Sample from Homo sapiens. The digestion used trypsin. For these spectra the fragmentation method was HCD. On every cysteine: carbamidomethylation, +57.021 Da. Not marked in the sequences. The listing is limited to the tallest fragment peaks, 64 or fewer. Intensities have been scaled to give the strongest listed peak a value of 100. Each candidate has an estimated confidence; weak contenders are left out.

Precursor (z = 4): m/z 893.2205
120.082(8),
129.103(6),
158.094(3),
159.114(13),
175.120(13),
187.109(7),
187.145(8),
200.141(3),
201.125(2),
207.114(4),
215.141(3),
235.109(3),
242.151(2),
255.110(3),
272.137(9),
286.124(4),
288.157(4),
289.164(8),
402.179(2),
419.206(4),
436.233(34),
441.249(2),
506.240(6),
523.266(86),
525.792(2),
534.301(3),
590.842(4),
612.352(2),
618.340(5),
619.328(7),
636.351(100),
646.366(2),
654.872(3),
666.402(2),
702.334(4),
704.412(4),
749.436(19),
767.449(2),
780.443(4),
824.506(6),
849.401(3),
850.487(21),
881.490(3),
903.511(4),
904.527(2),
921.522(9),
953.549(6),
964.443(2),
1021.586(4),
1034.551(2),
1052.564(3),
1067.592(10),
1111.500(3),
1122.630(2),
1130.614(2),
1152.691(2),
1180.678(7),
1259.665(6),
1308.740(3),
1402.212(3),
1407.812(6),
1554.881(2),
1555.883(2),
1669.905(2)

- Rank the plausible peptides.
  SVTPARIVENIQVFDFKLSDEEMATILSFNR
Match confidence: very high

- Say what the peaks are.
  {"636.35": "y5", "523.27": "y4", "436.23": "y3", "850.49": "y7", "749.44": "y6", "159.11": "a2", "175.12": "y1", "1067.59": "b10", "272.14": "y2-NH3", "921.52": "y8", "289.16": "y2", "187.15": "int(TI-CO)", "120.08": "imm F", "187.11": "b2", "619.33": "y5-NH3", "1180.68": "b11", "953.55": "b9", "1259.67": "b22++", "824.51": "b8", "506.24": "y4-NH3", "1407.81": "b13", "618.34": "y5-H2O", "903.51": "y8-H2O", "419.21": "y3-NH3", "207.11": "int(SF-CO)", "288.16": "b3", "704.41": "b13++", "590.84": "b11++", "1308.74": "b12", "215.14": "int(TI)", "158.09": "y1-NH3", "1052.56": "y9", "1402.21": "b25-H2O++", "235.11": "int(SF)", "654.87": "b12++", "534.30": "b10++", "1669.91": "b15", "1130.61": "b20++", "1555.88": "b14 isotope", "242.15": "int(IQ)", "612.35": "b6", "666.40": "int(PARIVE)", "201.13": "int(VT)", "525.79": "b10-NH3++", "1034.55": "y9-H2O", "1554.88": "b14"}

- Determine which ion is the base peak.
  The peak at m/z 636.351 is the ion y5, which here means the last 5 residues (LSFNR), charge 1+.